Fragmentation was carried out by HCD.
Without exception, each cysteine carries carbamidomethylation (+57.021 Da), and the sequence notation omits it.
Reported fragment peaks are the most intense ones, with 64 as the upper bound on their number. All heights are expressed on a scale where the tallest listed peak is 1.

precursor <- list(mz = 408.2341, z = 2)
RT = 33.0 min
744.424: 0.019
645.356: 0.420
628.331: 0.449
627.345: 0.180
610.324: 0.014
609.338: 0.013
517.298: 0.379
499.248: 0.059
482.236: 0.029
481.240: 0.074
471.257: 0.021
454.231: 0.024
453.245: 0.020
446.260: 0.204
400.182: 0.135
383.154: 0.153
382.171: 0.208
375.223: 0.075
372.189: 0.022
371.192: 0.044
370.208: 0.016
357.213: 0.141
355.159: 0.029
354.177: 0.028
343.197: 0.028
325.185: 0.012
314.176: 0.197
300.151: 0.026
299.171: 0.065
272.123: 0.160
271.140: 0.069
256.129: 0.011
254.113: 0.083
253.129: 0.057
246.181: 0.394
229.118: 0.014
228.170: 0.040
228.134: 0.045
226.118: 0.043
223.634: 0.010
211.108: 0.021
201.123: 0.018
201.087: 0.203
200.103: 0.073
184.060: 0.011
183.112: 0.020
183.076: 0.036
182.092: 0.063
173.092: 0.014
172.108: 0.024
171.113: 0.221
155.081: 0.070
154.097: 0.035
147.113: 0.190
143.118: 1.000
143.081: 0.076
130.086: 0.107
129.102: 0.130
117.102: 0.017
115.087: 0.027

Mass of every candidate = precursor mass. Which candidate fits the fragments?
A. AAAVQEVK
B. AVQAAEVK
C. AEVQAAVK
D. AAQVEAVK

B
Per candidate, the matched b and y ions number 5 for A, 11 for B, 6 for C and 9 for D.

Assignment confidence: 0.99
Ions assigned:
mz,ion
115.087,int(AA-28)
129.102,y1-18
130.086,y1-17
143.081,int(AA)
143.118,a2
147.113,y1
171.113,b2
172.108,int(QA-28)
173.092,int(AE-28)
183.076,int(AE-18)
200.103,int(QA)
201.087,int(AE)
201.123,int(EV-28)
211.108,int(EV-18)
223.634,y4^2
228.134,int(VQ)
228.170,y2-18
229.118,int(EV)
246.181,y2
254.113,int(AAE-18)
271.140,int(QAA)
272.123,int(AAE)
299.171,b3
314.176,y6-18^2
357.213,y3-18
370.208,b4
371.192,int(AAEV)
375.223,y3
400.182,int(QAAE)
446.260,y4
517.298,y5
627.345,y6-18
628.331,y6-17
645.356,y6
744.424,y7